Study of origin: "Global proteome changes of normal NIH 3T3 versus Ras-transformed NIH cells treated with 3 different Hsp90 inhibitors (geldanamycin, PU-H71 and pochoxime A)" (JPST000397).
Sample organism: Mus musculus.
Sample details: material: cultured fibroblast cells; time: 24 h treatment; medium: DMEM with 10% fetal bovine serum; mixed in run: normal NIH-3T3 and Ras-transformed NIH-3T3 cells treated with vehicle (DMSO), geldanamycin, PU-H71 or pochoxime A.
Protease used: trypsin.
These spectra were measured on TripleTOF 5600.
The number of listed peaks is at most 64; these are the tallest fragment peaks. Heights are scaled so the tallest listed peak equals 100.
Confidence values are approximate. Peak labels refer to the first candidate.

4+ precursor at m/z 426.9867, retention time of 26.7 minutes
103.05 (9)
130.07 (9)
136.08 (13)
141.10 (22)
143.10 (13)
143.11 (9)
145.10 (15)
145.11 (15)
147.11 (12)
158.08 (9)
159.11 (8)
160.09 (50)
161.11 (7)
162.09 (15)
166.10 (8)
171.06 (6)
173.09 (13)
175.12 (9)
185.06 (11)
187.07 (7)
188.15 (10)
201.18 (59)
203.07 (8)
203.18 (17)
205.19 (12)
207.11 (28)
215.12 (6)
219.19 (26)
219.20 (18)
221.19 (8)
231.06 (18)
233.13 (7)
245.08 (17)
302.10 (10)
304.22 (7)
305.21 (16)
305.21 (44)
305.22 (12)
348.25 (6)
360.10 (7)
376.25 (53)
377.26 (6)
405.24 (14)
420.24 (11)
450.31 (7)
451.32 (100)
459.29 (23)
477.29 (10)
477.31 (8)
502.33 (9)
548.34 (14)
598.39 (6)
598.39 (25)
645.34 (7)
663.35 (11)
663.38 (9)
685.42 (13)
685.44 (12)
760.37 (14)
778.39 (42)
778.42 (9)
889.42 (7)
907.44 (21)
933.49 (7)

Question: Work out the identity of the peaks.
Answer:
302.10,ADD internal
348.25,a1
360.10,DDE internal
376.25,b1
451.32,y1
459.29,b2-H2O
477.29,b2
548.34,b3
598.39,y2
645.34,b4-H2O
685.42,y3
760.37,b5-H2O
778.39,b5
889.42,b6-H2O
907.44,b6

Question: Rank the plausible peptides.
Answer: (+304.21)-ATADDELSFK(+304.21), firm

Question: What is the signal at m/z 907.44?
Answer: Peak at m/z 907.44, assigned b6: the first 6 residues (ATADDE), charge 1+.

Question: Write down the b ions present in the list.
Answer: b1, b2, b3, b5 and b6.